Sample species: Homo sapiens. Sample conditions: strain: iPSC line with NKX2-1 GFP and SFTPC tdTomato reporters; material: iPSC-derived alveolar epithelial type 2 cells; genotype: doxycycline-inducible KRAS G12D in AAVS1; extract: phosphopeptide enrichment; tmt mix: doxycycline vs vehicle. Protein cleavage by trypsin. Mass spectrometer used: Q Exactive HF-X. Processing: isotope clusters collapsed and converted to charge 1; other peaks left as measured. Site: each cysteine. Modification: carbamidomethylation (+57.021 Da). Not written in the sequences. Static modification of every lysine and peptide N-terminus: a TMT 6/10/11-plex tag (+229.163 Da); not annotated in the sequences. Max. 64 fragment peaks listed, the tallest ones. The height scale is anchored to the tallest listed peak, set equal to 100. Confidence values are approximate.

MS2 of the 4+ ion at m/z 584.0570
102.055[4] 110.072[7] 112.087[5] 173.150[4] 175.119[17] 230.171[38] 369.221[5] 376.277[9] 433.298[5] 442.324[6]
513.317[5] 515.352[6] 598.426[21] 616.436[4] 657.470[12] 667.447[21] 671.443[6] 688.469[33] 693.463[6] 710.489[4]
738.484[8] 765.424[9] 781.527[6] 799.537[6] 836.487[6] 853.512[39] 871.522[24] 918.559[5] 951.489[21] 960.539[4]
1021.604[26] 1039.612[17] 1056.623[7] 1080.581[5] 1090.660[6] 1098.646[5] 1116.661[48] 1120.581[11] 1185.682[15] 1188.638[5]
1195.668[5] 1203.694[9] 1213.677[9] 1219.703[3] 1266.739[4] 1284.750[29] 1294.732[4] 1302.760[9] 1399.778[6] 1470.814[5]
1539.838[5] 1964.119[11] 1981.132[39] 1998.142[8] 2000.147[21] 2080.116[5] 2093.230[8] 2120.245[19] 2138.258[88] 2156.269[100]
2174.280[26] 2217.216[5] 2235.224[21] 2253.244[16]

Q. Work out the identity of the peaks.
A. immonium E = 102.055, immonium R-NH3 = 112.087, y1 = 175.119, whole tag = 230.171, b2 = 442.324, y2-NH3 = 515.352, b3 = 598.426, b4-H3PO4 = 667.447, y4-NH3 = 671.443, y4 = 688.469, b5-H3PO4 = 738.484, b4 = 765.424, b6-H3PO4 = 853.512, y6 = 918.559, b6 = 951.489, y8-H2O = 1098.646, y8 = 1116.661, y9-H3PO4 = 1185.682, y10-H3PO4 = 1284.750, y11-H3PO4 = 1399.778, y12-H3PO4 = 1470.814

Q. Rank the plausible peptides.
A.
1) VIRS(+79.97)ADVS(+79.97)PTTEGVKR - 95%

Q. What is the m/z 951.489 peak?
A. m/z: 951.489 | Ion: b6 | Description: the first 6 residues (VIRSAD), charge 1+

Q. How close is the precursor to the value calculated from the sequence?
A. The expected m/z is 584.0562, making the error +1.3 ppm.

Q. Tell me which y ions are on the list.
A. y1, y4, y6 and y8.